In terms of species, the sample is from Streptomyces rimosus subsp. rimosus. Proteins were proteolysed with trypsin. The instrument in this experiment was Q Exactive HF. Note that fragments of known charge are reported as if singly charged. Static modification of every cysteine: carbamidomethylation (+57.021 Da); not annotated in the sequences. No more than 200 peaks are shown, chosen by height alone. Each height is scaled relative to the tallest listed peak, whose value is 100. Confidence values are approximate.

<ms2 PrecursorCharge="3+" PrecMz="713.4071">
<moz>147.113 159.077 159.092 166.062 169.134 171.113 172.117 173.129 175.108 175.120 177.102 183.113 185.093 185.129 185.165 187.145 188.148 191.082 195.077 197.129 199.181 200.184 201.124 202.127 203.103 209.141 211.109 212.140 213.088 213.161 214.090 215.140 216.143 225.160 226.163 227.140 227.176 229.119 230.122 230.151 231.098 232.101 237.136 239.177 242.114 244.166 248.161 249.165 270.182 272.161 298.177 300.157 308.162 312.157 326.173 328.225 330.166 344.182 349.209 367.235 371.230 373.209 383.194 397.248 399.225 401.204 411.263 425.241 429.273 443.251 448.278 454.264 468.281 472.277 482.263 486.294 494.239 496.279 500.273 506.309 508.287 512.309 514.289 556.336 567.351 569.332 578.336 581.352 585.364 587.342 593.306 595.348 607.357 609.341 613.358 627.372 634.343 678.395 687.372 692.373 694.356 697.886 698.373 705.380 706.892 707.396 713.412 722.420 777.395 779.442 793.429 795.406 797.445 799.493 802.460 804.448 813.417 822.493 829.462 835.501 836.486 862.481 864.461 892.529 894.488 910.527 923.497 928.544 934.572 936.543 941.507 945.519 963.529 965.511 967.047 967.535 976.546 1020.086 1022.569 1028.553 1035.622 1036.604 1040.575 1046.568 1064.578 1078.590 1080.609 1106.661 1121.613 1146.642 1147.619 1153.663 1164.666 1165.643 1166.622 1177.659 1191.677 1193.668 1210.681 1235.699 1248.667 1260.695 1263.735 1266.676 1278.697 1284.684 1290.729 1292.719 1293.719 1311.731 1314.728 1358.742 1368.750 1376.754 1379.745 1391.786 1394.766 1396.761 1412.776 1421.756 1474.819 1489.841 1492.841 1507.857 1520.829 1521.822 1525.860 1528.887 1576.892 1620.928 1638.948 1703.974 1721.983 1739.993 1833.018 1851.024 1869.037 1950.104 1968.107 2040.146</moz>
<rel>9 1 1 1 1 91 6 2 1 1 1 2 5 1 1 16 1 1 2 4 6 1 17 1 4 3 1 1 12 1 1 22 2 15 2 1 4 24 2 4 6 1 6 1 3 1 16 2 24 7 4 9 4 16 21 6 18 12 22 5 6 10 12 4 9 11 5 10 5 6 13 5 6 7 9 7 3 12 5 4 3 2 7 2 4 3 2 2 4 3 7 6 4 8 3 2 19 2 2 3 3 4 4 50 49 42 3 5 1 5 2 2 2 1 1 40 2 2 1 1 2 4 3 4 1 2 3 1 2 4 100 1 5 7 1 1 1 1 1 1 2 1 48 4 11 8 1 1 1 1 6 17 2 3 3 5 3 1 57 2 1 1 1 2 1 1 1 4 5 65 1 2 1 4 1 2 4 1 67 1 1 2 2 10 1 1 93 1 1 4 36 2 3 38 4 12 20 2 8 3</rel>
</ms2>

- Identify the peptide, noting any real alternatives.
    VAVETLITTGLVHVAGEVTTK: almost certain, 99%

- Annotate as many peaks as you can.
  - y1, 147.11
- internal TG, 159.08
- b2, 171.11
- b2 isotope, 172.12
- internal VT-28, 173.13
- y3^2+, 175.11
- internal VT-18, 183.11
- internal TT-18, 185.09
- internal LV-28, 185.17
- internal TL-28, 187.15
- internal TL-28 isotope, 188.15
- internal TL-18, 197.13
- internal LI-28, 199.18
- internal LI-28 isotope, 200.18
- internal VT, 201.12
- internal VT isotope, 202.13
- internal TT, 203.10
- internal VH-28, 209.14
- internal VE-18, 211.11
- internal ET-18, 213.09
- internal LV, 213.16
- internal ET-18 isotope, 214.09
- internal TL, 215.14
- internal TL isotope, 216.14
- internal LI, 227.18
- internal VE, 229.12
- internal VE isotope, 230.12
- y2-18, 230.15
- internal ET, 231.10
- internal ET isotope, 232.10
- internal VH, 237.14
- y2, 248.16
- y2 isotope, 249.17
- b3, 270.18
- internal TGL, 272.16
- internal AVE, 300.16
- internal VET-18, 312.16
- internal ETL-18, 326.17
- internal TLI, 328.23
- internal VET, 330.17
- internal ETL, 344.18
- y3, 349.21
- a4, 371.23
- internal ITTG, 373.21
- b4, 399.23
- internal AVET, 401.20
- internal TLIT, 429.27
- internal VETL, 443.25
- y4, 448.28
- a5, 472.28
- b5-18, 482.26
- b5, 500.27
- a6, 585.36
- b6-18, 595.35
- b6, 613.36
- y6, 634.34
- y7-18, 687.37
- y14-18^2+, 697.89
- y14-17^2+, 698.37
- y7, 705.38
- y14^2+, 706.89
- y14^2+ isotope, 707.40
- parent^3+, 713.41
- y8, 804.45
- b9-18, 910.53
- y9-18, 923.50
- b9, 928.54
- y9, 941.51
- y10-18, 1022.57
- y10, 1040.58
- y11, 1153.66
- y12, 1210.68
- y13-18, 1293.72
- y13, 1311.73
- y14-18, 1394.77
- y14, 1412.78
- y15-18, 1507.86
- y15, 1525.86
- y16-18, 1620.93
- y16, 1638.95
- y17-18, 1721.98
- y17, 1739.99
- y18-18, 1851.02
- y18, 1869.04
- y19-18, 1950.10
- y19, 1968.11

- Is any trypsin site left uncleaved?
  No.

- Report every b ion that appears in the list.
  b2, b3, b4, b5, b6 and b9.

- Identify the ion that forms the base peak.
  m/z 941.507 is due to y9, that is, the last 9 residues (HVAGEVTTK), charge 1+.

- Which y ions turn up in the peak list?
  y1, y2, y3, y4, y6, y7, y8, y9, y10, y11, y12, y13, y14, y15, y16, y17, y18 and y19.